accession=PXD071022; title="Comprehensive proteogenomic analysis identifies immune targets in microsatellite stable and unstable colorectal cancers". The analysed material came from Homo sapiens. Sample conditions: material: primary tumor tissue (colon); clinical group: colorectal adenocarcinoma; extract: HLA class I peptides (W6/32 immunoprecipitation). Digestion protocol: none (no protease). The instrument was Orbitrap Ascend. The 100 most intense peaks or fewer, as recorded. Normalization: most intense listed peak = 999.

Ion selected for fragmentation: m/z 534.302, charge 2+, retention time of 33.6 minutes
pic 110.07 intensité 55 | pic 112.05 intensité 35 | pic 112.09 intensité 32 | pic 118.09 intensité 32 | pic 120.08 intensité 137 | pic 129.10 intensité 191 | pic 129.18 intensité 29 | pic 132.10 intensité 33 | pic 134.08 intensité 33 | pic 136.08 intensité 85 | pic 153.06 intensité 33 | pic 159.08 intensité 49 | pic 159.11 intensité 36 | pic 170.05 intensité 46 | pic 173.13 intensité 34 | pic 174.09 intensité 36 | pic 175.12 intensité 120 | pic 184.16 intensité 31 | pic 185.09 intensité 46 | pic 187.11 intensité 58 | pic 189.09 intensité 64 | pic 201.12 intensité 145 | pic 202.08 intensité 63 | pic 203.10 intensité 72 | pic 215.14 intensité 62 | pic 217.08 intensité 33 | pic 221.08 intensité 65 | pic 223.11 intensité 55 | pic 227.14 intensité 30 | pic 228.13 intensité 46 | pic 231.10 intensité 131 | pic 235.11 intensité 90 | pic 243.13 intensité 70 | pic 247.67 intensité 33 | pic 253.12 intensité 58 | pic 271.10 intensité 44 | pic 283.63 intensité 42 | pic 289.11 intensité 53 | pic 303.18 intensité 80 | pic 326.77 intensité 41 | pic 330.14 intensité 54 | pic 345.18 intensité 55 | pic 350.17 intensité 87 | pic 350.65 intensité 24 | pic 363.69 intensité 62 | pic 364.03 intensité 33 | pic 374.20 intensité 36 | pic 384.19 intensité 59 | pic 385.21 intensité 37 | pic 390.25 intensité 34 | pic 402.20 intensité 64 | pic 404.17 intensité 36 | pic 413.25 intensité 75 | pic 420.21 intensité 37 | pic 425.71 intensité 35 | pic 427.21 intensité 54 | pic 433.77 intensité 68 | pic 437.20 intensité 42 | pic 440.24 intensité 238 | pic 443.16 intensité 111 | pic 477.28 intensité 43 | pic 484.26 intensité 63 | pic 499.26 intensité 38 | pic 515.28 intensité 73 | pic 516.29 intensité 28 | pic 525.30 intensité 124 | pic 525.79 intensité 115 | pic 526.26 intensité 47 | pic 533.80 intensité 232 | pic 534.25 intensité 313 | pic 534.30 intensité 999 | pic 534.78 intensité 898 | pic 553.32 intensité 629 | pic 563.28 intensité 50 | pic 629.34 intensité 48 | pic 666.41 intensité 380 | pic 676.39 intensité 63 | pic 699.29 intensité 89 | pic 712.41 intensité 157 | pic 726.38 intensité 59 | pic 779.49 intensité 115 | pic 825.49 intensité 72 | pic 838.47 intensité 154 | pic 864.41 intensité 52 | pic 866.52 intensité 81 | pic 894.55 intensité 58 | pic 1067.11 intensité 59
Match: NSSLIIHQR [likely]; alternatively NSSLILHQR [unlikely]
Leucine and isoleucine cannot be told apart here.
Fragment annotation for the leading candidate: 110.07 = immonium H, 112.09 = immonium R-NH3, 174.09 = a2, 175.12 = y1, 202.08 = b2, 271.10 = b3-H2O, 289.11 = b3, 303.18 = y2, 374.20 = a4, 384.19 = b4-H2O, 390.25 = y6^2+, 402.20 = b4, 433.77 = y7^2+, 440.24 = y3, 477.28 = y8^2+, 515.28 = b5, 525.30 = parent-H2O^2+, 525.79 = parent-NH3^2+, 534.30 = parent^2+, 553.32 = y4, 666.41 = y5, 779.49 = y6, 866.52 = y7